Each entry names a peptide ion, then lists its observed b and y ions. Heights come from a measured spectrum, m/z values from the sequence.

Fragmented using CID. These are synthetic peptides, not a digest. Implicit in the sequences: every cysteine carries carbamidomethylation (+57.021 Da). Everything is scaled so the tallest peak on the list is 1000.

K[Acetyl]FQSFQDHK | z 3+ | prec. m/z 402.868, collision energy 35
	[142.589, 260] y(2)++
	[147.113, 310] y(1)+
	[159.594, 30] b(2)++
	[200.103, 60] y(3)++
	[223.624, 30] b(3)++
	[264.132, 80] y(4)++
	[267.140, 100] b(4)++
	[284.172, 550] y(2)+
	[318.181, 720] b(2)+
	[337.666, 250] y(5)++
	[340.674, 170] b(5)++
	[381.182, 1000] y(6)++
	[445.212, 350] y(7)++
	[446.240, 360] b(3)+
	[462.217, 60] b(7)++
	[518.746, 710] y(8)++
	[527.257, 760] y(4)+
	[530.746, 290] b(8)++
	[533.272, 890] b(4)+
	[674.326, 210] y(5)+
	[680.340, 100] b(5)+
	[761.358, 110] y(6)+
	[923.426, 30] b(7)+

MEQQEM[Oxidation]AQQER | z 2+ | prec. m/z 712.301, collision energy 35
	[261.090, 83] b(2)+
	[304.162, 229] y(2)+
	[389.149, 188] b(3)+
	[432.220, 1000] y(3)+
	[454.201, 83] y(7)++
	[517.208, 375] b(4)+
	[518.230, 42] y(8)++
	[560.279, 708] y(4)+
	[582.259, 896] y(9)++
	[631.316, 708] y(5)+
	[646.250, 333] b(5)+
	[646.780, 292] y(10)++
	[778.351, 854] y(6)+
	[793.286, 292] b(6)+
	[864.323, 229] b(7)+
	[907.394, 625] y(7)+
	[992.381, 688] b(8)+
	[1035.452, 625] y(8)+
	[1120.440, 417] b(9)+
	[1163.511, 125] y(9)+
	[1249.482, 333] b(10)+
	[1292.554, 62] y(10)+

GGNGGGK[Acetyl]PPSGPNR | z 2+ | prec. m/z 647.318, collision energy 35
	[286.115, 40] b(4)+
	[382.688, 10] b(9)++
	[386.215, 10] y(3)+
	[400.158, 10] b(6)+
	[443.236, 50] y(4)+
	[530.268, 10] y(5)+
	[533.275, 40] y(11)++
	[570.263, 160] b(7)+
	[590.297, 10] y(12)++
	[618.808, 10] y(13)++
	[627.321, 40] y(6)+
	[724.374, 1000] y(7)+
	[851.401, 30] b(10)+
	[894.479, 20] y(8)+
	[908.422, 20] b(11)+
	[951.501, 30] y(9)+
	[1008.522, 20] y(10)+
	[1119.518, 10] b(13)+

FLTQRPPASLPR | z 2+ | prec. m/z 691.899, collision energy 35
	[261.160, 91] b(2)+
	[272.172, 61] y(2)+
	[369.219, 61] y(7)++
	[472.288, 61] y(4)+
	[499.775, 30] b(9)++
	[543.325, 30] y(5)+
	[561.823, 61] y(10)++
	[604.843, 30] b(11)++
	[618.365, 121] y(11)++
	[640.378, 61] y(6)+
	[646.367, 545] b(5)+
	[737.430, 1000] y(7)+
	[911.510, 30] b(8)+
	[998.542, 61] b(9)+
	[1111.626, 242] b(10)+
	[1122.638, 61] y(10)+
	[1208.679, 61] b(11)+
	[1235.722, 91] y(11)+

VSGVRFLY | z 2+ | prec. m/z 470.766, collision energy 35
	[182.081, 450] y(1)+
	[187.108, 240] b(2)+
	[244.129, 20] b(3)+
	[295.165, 50] y(2)+
	[343.198, 100] b(4)+
	[377.716, 60] y(6)++
	[380.229, 260] b(7)++
	[421.232, 50] y(7)++
	[442.234, 50] y(3)+
	[499.299, 80] b(5)+
	[598.335, 270] y(4)+
	[646.367, 60] b(6)+
	[697.403, 50] y(5)+
	[754.425, 830] y(6)+
	[759.451, 1000] b(7)+
	[841.457, 280] y(7)+

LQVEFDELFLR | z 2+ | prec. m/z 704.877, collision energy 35
	[242.150, 260] b(2)+
	[288.203, 60] y(2)+
	[341.218, 120] b(3)+
	[435.271, 180] y(3)+
	[470.261, 90] b(4)+
	[548.355, 70] y(4)+
	[584.306, 40] y(9)++
	[617.329, 50] b(5)+
	[648.335, 30] y(10)++
	[677.398, 80] y(5)+
	[732.356, 30] b(6)+
	[792.425, 190] y(6)+
	[861.399, 30] b(7)+
	[939.493, 340] y(7)+
	[974.483, 90] b(8)+
	[1068.536, 510] y(8)+
	[1121.551, 60] b(9)+
	[1167.604, 1000] y(9)+
	[1234.635, 60] b(10)+

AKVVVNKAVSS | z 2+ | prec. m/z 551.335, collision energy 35
	[193.082, 160] y(2)+
	[200.139, 320] b(2)+
	[246.145, 20] y(5)++
	[292.150, 30] y(3)+
	[299.208, 290] b(3)+
	[363.187, 20] y(4)+
	[370.245, 70] b(7)++
	[398.276, 490] b(4)+
	[402.235, 30] y(8)++
	[405.763, 110] b(8)++
	[451.769, 20] y(9)++
	[455.298, 510] b(9)++
	[491.282, 100] y(5)+
	[497.345, 370] b(5)+
	[498.814, 470] b(10)++
	[515.816, 140] y(10)++
	[605.325, 320] y(6)+
	[611.388, 170] b(6)+
	[704.394, 580] y(7)+
	[739.482, 140] b(7)+
	[803.462, 850] y(8)+
	[810.520, 180] b(8)+
	[902.531, 1000] y(9)+
	[909.588, 750] b(9)+
	[996.620, 20] b(10)+

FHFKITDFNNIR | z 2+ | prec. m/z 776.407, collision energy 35
	[285.135, 524] b(2)+
	[387.719, 33] b(6)++
	[389.696, 49] y(6)++
	[402.246, 33] y(3)+
	[432.203, 492] b(3)+
	[440.220, 16] y(7)++
	[496.762, 33] y(8)++
	[516.289, 131] y(4)+
	[518.766, 49] b(8)++
	[560.298, 98] b(4)+
	[560.809, 49] y(9)++
	[575.788, 33] b(9)++
	[634.343, 295] y(10)++
	[663.357, 885] y(5)+
	[673.382, 295] b(5)+
	[689.351, 16] b(11)++
	[702.873, 279] y(11)++
	[879.432, 935] y(7)+
	[889.457, 558] b(7)+
	[992.516, 820] y(8)+
	[1036.525, 49] b(8)+
	[1120.611, 623] y(9)+
	[1264.611, 16] b(10)+
	[1267.679, 1000] y(10)+
	[1377.695, 66] b(11)+

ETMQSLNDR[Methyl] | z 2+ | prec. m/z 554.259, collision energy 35
	[189.135, 50] y(1)+
	[231.098, 30] b(2)+
	[304.162, 140] y(2)+
	[362.138, 30] b(3)+
	[373.693, 150] y(6)++
	[418.204, 660] y(3)+
	[439.213, 300] y(7)++
	[490.197, 120] b(4)+
	[531.289, 430] y(4)+
	[577.229, 30] b(5)+
	[618.321, 1000] y(5)+
	[690.313, 40] b(6)+
	[746.379, 210] y(6)+
	[804.356, 10] b(7)+
	[877.420, 100] y(7)+
	[919.383, 30] b(8)+

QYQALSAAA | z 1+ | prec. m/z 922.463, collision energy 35
	[420.188, 30] b(3)+
	[432.245, 10] y(5)+
	[491.225, 30] b(4)+
	[503.282, 20] y(6)+
	[604.309, 150] b(5)+
	[631.341, 390] y(7)+
	[691.341, 120] b(6)+
	[762.378, 480] b(7)+
	[833.415, 1000] b(8)+

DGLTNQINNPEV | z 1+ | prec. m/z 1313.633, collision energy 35
	[458.225, 10] y(4)+
	[572.267, 40] y(5)+
	[629.289, 70] b(6)+
	[685.352, 100] y(6)+
	[742.373, 230] b(7)+
	[813.410, 60] y(7)+
	[856.416, 150] b(8)+
	[927.453, 70] y(8)+
	[970.459, 1000] b(9)+
	[1028.501, 80] y(9)+
	[1067.512, 60] b(10)+
	[1141.585, 30] y(10)+
	[1196.554, 360] b(11)+
	[1198.606, 50] y(11)+

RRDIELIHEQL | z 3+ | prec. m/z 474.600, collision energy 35
	[214.622, 133] b(3)++
	[260.160, 44] y(2)+
	[335.685, 67] b(5)++
	[392.227, 44] b(6)++
	[448.769, 111] b(7)++
	[517.299, 1000] b(8)++
	[581.820, 489] b(9)++
	[645.849, 200] b(10)++
	[994.557, 22] y(8)+

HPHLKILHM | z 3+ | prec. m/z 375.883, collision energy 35
	[150.058, 150] y(1)+
	[235.119, 440] b(2)+
	[243.135, 30] b(4)++
	[257.146, 30] y(4)++
	[287.117, 80] y(2)+
	[307.182, 100] b(5)++
	[321.194, 60] y(5)++
	[363.724, 260] b(6)++
	[400.201, 60] y(3)+
	[420.266, 610] b(7)++
	[446.265, 210] y(7)++
	[485.262, 110] b(4)+
	[488.796, 610] b(8)++
	[494.792, 1000] y(8)++
	[513.285, 190] y(4)+
	[641.380, 60] y(5)+
	[754.464, 40] y(6)+
	[839.525, 20] b(7)+

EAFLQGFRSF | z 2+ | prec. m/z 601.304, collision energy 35
	[201.087, 40] b(2)+
	[253.118, 110] y(2)+
	[348.155, 110] b(3)+
	[371.188, 20] y(6)++
	[409.219, 290] y(3)+
	[427.730, 60] y(7)++
	[461.239, 90] b(4)+
	[475.248, 40] b(8)++
	[501.264, 210] y(8)++
	[518.764, 100] b(9)++
	[536.782, 20] y(9)++
	[556.288, 130] y(4)+
	[589.298, 130] b(5)+
	[613.309, 1000] y(5)+
	[646.320, 30] b(6)+
	[741.368, 460] y(6)+
	[793.388, 70] b(7)+
	[854.452, 170] y(7)+
	[949.489, 150] b(8)+
	[1001.520, 80] y(8)+
	[1036.521, 30] b(9)+